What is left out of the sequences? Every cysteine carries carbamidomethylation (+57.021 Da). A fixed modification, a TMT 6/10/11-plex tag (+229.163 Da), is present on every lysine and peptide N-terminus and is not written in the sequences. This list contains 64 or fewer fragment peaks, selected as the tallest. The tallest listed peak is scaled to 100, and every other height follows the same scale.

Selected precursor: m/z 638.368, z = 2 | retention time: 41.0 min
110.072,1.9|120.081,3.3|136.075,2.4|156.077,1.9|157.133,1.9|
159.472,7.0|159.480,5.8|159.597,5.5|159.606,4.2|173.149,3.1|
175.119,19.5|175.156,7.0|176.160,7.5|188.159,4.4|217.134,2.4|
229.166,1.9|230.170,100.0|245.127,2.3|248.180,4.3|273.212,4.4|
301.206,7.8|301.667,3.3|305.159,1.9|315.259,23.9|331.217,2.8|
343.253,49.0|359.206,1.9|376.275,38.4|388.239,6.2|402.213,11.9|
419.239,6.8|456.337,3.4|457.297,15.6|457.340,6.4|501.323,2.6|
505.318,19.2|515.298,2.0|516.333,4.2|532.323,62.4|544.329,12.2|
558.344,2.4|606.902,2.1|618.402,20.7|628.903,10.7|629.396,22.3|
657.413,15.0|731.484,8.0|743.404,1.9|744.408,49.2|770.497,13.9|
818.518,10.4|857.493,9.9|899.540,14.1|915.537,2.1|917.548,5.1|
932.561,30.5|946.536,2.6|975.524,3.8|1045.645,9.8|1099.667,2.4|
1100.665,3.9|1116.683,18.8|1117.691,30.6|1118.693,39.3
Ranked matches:
#1 ASLGADLPFR [near certain]
Bonds covered: 7 of 9; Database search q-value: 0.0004; From protein: DUF721 domain-containing protein (DQK91_04375, A0A6P1ZNK8); Species: Oceanidesulfovibrio marinus; Measured neutral mass: 1274.721 Da; Stretches of unproven order: A5-D6, P8-F9
Peaks accounted for:
  120.081 F immonium
  175.119 y1+
  230.170 tag ion
  273.212 a1+
  301.206 b1+
  305.159 y2-NH3+
  388.239 b2+
  402.213 y3-NH3+
  419.239 y3+
  501.323 b3+
  515.298 y4-NH3+
  532.323 y4+
  558.344 b4+
  744.408 b6+
  857.493 b7+
  975.524 y9+
Likely co-fragmented peptide: INSLLEK (2+), giving y1+ 376.275, b2+ 457.297, y2+ 505.318, b3+ 544.329, y3+ 618.402, b4+ 657.413, y4+ 731.484, b5+ 770.497, y5+ 818.518, b6+ 899.540, y6+ 932.561

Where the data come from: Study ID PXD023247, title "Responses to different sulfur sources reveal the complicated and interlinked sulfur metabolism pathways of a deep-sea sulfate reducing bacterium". Species of origin: Oceanidesulfovibrio marinus. Sample conditions: run type: fraction series; strain: CS1; material: cells. The enzyme used for digestion was trypsin. The spectra come from Q Exactive Plus, and fragmentation was by HCD.